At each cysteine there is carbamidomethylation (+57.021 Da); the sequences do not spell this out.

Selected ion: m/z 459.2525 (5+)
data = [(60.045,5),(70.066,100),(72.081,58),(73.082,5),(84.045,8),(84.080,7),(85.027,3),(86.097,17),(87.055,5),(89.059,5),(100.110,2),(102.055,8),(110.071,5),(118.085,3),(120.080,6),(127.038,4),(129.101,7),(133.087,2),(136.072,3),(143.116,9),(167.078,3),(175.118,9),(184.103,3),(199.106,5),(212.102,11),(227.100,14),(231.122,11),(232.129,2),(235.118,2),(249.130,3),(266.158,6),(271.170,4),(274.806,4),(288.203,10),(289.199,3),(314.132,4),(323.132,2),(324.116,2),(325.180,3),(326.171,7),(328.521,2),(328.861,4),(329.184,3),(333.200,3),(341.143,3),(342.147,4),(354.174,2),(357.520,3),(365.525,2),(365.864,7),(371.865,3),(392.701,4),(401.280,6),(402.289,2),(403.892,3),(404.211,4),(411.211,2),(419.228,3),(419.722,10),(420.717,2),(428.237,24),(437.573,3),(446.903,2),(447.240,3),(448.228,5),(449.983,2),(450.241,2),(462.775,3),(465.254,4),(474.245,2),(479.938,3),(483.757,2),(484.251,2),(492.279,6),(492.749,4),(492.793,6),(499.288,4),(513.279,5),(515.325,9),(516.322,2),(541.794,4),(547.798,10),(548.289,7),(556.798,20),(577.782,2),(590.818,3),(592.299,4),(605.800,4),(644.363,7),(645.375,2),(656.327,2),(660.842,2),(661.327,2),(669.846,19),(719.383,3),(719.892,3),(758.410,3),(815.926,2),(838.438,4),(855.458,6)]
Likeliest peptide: KHPINHQGLSPEVPNENLLR (prob. 0.99)
PTMs: none; Molecular formula: C100H162N32O30; Monoisotopic mass: 2291.2135 Da; Backbone bonds with an ion: 13 of 19; Order not fixed by the main ion series: K1-H2, P3-Q7, G8-L9
What each peak is: 60.045 immonium S; 70.066 immonium P; 72.081 immonium V; 73.082 immonium V 13C; 84.045 immonium E-H2O; 84.080 immonium K-NH3; 86.097 immonium L/I; 87.055 immonium N; 102.055 immonium E; 110.071 immonium H; 175.118 y1; 199.106 int. PE-CO; 212.102 int. PN; 227.100 int. PE; 235.118 int. HP; 249.130 b2-NH3; 266.158 b2; 288.203 y2; 314.132 int. SPE; 323.132 int. PNE-H2O; 326.171 int. PEV; 341.143 int. PNE; 401.280 y3; 403.892 b11+++; 419.228 b7-H2O++; 419.722 b7-NH3++; 428.237 b7++; 446.903 b12+++; 447.240 b12+++ 13C; 448.228 b8-NH3++; 513.279 b9++; 515.325 y4; 547.798 b10-H2O++; 548.289 b10-NH3++; 556.798 b10++; 590.818 y10++; 644.363 y5; 660.842 b12-H2O++; 661.327 b12-NH3++; 669.846 b12++; 719.383 b13++; 758.410 y6; 815.926 b15-H2O++; 838.438 b7-NH3; 855.458 b7

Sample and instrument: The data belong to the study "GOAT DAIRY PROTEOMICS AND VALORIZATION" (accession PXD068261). Sample: Capra hircus. Conditions of this sample: strain: Murciano-Granadina; material: mature milk whey; time: full lactation; method: reversed-phase LC-MS/MS, positive mode, Q-TOF. The proteins underwent trypsin digestion.